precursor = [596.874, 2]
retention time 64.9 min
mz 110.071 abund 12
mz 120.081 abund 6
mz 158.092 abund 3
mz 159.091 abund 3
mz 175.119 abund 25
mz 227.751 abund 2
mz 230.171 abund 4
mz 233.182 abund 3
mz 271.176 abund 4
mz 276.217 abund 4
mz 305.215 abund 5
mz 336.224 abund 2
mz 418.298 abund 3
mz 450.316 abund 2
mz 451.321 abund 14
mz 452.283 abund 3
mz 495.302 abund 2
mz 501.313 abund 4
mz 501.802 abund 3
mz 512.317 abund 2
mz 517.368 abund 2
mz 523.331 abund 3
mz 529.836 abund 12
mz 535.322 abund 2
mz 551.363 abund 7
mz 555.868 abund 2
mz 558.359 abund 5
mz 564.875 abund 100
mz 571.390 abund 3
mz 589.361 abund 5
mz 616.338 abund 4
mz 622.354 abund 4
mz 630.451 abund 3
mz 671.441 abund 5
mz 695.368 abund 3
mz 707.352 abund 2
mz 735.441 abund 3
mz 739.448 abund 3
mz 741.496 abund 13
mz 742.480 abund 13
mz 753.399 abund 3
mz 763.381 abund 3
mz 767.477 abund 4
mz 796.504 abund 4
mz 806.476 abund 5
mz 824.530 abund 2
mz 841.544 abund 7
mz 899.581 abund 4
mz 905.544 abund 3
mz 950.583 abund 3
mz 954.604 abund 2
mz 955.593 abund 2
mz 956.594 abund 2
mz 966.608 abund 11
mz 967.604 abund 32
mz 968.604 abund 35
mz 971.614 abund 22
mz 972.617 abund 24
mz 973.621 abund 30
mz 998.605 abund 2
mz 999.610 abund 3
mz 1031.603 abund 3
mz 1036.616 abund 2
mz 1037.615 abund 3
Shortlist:
* [+304.2071]-M[+15.9949]GLLAVLR (90%)
Mods: a TMTpro tag on the N-terminus and oxidation on M1; Elemental formula: C47[13C]7H98N12[15N]2O13S; Calculated monoisotopic mass: 1191.7334 Da; Share of listed intensity explained: 39%; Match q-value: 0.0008
Peak annotations: 175.119 -> y1; 571.390 -> y5; 741.496 -> y7; 622.354 -> b3; 735.441 -> b4; 806.476 -> b5; 905.544 -> b6; 158.092 -> y1-NH3; 271.176 -> y2-NH3; 558.359 -> b3-CH4SO; 671.441 -> b4-CH4SO; 742.480 -> b5-CH4SO; 841.544 -> b6-CH4SO; 564.875 -> parent-CH4SO++; 305.215 -> cleaved tag

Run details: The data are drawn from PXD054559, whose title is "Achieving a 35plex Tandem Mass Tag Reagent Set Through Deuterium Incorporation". The sample material stems from Homo sapiens. Sample conditions: material: cells. Digested with trypsin. Fragmentation: HCD.